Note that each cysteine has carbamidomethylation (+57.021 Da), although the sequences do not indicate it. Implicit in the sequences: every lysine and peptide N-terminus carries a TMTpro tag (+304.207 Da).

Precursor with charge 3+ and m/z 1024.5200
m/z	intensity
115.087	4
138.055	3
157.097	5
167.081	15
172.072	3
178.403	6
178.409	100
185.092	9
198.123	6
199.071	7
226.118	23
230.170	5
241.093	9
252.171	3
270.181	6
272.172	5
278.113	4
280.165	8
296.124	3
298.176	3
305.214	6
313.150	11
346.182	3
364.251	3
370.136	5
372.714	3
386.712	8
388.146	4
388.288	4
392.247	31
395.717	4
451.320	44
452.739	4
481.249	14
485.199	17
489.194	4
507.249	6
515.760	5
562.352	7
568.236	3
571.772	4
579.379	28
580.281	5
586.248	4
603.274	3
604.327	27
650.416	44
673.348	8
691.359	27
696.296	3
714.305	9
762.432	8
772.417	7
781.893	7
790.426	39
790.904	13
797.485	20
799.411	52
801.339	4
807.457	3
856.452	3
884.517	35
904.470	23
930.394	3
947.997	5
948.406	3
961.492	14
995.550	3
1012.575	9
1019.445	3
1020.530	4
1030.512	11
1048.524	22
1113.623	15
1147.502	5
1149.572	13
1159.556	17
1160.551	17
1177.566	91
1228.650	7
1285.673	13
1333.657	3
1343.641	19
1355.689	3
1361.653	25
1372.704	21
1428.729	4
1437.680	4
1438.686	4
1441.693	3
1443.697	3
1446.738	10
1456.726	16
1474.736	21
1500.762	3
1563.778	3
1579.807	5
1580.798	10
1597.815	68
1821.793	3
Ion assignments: 451.32: y(1); 579.38: y(2); 650.42: y(3); 797.49: y(4); 884.52: y(5); 1012.58: y(6); 1113.62: y(7); 1228.65: y(8); 1285.67: y(9); 1372.70: y(10); 1500.76: y(11); 1597.82: y(12); 799.41: y(12)(2+); 948.00: y(15)(2+); 392.25: b(1); 604.33: b(3); 691.36: b(4); 790.43: b(5); 904.47: b(6); 961.49: b(7); 1048.52: b(8); 1177.57: b(9); 1361.65: b(11); 1474.74: b(12); 562.35: y(2)-NH3; 995.55: y(6)-NH3; 1355.69: y(10)-NH3; 1579.81: y(12)-H2O; 1580.80: y(12)-NH3; 790.90: y(12)-NH3(2+); 673.35: b(4)-H2O; 772.42: b(5)-H2O; 1030.51: b(8)-H2O; 1159.56: b(9)-H2O; 1343.64: b(11)-H2O; 1456.73: b(12)-H2O; 364.25: a(1); 762.43: a(5); 1020.53: a(8); 1149.57: a(9); 1333.66: a(11); 1446.74: a(12); 157.10: internal-PS-CO; 167.08: internal-PS-H2O; 172.07: internal-NG; 185.09: internal-PS; 198.12: internal-PQ-CO; 226.12: internal-PQ; 280.17: internal-PSI-H2O; 298.18: internal-PSI; 313.15: internal-PQS; 388.15: internal-NGSE; 485.20: internal-PQSGD; 586.25: internal-PQSGDT; 305.21: intact tag; 1160.55: b(9)-H2O isotope
Likeliest peptide: SPDSVNGSEPSIPQSGDTQSFAQK - confident, 99%
Mods: only the fixed ones; Molecular formula: C118[13C]14H209N31[15N]4O48; Calculated mass: 3070.5340 Da; Precursor mass error: +1.3 ppm; Share of listed intensity explained: 77%; Bond coverage: 21 of 23; Source protein: Isoform 5 of Golgin subfamily A member 4 (GOLGA4, Q13439-5); Position in protein: 63-86; Species: Homo sapiens; Neutral mass: 3070.538 Da; Stretches of unproven order: P2-D3, P10-S11

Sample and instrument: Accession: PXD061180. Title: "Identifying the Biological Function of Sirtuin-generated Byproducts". Source species: Homo sapiens. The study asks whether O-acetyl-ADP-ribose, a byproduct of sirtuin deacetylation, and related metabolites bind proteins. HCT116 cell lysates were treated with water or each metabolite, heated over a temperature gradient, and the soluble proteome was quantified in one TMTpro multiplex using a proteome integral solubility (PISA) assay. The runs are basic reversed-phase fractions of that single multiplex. Proteins were subjected to digestion with trypsin. Mass spectrometer: Orbitrap Fusion Lumos. Fragmentation method: HCD.